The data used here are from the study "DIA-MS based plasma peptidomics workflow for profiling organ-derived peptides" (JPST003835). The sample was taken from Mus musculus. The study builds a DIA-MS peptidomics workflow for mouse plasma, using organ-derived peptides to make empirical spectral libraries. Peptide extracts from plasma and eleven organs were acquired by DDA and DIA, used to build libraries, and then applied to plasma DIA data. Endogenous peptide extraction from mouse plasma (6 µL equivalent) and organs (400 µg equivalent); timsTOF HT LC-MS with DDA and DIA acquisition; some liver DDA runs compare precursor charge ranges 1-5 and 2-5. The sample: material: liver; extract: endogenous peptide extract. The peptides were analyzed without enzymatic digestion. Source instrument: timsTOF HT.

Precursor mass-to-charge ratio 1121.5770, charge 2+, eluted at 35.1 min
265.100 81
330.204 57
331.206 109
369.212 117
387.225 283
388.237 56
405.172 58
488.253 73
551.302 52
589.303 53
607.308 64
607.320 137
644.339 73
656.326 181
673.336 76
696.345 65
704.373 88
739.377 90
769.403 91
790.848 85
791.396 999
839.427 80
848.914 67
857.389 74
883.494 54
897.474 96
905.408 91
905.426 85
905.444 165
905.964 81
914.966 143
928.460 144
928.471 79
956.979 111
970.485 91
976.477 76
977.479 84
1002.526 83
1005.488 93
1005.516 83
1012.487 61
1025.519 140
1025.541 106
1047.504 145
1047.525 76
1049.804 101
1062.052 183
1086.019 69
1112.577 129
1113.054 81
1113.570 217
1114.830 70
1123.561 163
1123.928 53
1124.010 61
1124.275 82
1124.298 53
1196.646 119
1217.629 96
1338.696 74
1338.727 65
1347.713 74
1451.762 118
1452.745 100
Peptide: AGGQWRLQQGLAANPSGYGPLT - 0.99
Chemical formula: C99H152N30O30
Calculated mass: 2241.1291 Da
Precursor error: +4.6 ppm
Intensity explained: 49%
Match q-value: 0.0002
Species: Mus musculus
Observed mass: 2241.139 Da
What each peak is:
y(3): 330.204
y(4)-H2O: 369.212
y(4): 387.225
y(6)-H2O: 589.303
y(6): 607.308
b(6): 656.326
b(7): 769.403
y(8): 791.396
b(8): 897.474
y(9): 905.444
b(18) 2+: 928.460
b(19) 2+: 956.979
y(10): 976.477
y(10) 13C: 977.479
b(20) 2+: 1005.488
b(9): 1025.519
y(11): 1047.504
b(21) 2+: 1062.052
precursor-H2O 2+: 1112.577
precursor-NH3 2+: 1113.054
y(13): 1217.629
b(14): 1451.762